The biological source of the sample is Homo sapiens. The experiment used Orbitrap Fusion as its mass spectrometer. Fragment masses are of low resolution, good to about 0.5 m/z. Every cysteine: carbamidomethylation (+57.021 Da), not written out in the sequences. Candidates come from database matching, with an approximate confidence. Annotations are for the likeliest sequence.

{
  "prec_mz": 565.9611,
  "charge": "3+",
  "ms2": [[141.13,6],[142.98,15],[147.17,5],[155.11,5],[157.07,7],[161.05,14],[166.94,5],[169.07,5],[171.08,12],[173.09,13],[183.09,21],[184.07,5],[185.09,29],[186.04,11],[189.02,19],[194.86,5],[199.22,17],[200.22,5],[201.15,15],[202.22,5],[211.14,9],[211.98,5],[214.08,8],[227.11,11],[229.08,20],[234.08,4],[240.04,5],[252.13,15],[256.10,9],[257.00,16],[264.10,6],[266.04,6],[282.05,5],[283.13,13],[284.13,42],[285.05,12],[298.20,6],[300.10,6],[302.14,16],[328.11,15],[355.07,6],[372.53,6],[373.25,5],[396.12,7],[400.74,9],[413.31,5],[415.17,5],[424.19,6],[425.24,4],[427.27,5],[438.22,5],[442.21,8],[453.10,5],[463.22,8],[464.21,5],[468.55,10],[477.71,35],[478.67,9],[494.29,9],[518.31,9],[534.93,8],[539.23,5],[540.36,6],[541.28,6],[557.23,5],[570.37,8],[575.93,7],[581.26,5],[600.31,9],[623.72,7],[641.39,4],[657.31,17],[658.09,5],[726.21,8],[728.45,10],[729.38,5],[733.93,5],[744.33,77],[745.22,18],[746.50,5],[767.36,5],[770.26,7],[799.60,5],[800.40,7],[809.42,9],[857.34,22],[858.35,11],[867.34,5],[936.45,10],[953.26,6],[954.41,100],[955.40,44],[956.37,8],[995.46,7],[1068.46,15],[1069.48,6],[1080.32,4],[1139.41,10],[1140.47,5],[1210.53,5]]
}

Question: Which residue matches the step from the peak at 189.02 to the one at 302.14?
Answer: The step is 113.12; leucine or isoleucine (L/I) has residue mass 113.08 and matches it.

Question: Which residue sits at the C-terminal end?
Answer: The residue is arginine (R).

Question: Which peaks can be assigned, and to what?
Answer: 185.09 y1, 300.10 y2, 463.22 y3, 657.31 y5, 744.33 y6, 857.34 y7, 954.41 y8, 477.71 y8 2+, 1068.46 y9, 1139.41 y10, 570.37 y10 2+, 1210.53 y11, 641.39 y12 2+, 189.02 b2, 302.14 b3, 415.17 b4, 557.23 b6, 283.13 y2-NH3, 936.45 y8-H2O, 171.08 b2-H2O, 284.13 b3-H2O, 161.05 a2, 600.31 y4 or a7, 745.22 y6 isotope, 858.35 y7 isotope, 955.40 y8 isotope, 1069.48 y9 isotope, 1140.47 y10 isotope

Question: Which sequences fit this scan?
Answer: TSILAAANPISGHYDR(+10.01)
Confidence in the match: firm

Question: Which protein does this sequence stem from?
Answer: DNA replication licensing factor MCM6 (MCM6, Q14566), residues 497 to 512.

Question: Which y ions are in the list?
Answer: y1, y2, y3, y5, y6, y7, y8, y9, y10, y11 and y12.